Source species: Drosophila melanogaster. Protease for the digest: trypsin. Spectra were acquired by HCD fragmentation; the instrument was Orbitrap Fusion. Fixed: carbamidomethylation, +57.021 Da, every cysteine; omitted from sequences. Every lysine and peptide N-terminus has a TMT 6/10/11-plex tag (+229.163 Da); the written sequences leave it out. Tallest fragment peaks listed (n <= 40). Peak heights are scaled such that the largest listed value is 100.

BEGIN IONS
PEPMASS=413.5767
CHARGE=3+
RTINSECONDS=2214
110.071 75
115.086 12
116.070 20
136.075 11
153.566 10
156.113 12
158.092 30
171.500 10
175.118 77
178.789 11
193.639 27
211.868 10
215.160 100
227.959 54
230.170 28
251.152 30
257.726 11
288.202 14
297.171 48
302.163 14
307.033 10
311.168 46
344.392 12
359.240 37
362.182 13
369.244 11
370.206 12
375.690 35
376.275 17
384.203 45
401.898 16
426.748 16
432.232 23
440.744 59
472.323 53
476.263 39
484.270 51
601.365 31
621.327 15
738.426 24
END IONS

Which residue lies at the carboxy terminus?
Arginine [R].

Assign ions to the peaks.
175.118 (y1+), 288.202 (y2+), 359.240 (y3+), 472.323 (y4+), 601.365 (y5+), 738.426 (y6+), 193.639 (b1++), 251.152 (b2++), 384.203 (b4++), 440.744 (b5++), 476.263 (b6++), 158.092 (y1-NH3+), 484.270 (b2-NH3+), 621.327 (b3-NH3+), 311.168 (b3-NH3++), 375.690 (b4-NH3++), 432.232 (b5-NH3++), 110.071 (immonium H), 230.170 (whole tag)

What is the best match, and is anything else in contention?
RDHELALR
Match confidence: 99%

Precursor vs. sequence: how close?
Theoretical m/z = 413.5771, thus error = -0.9 ppm.

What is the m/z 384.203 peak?
m/z 384.203 is b4++: the first 4 residues (RDHE), charge 2+.

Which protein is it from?
Myosin heavy chain 95F (jar, Q01989), residues 1007 to 1014.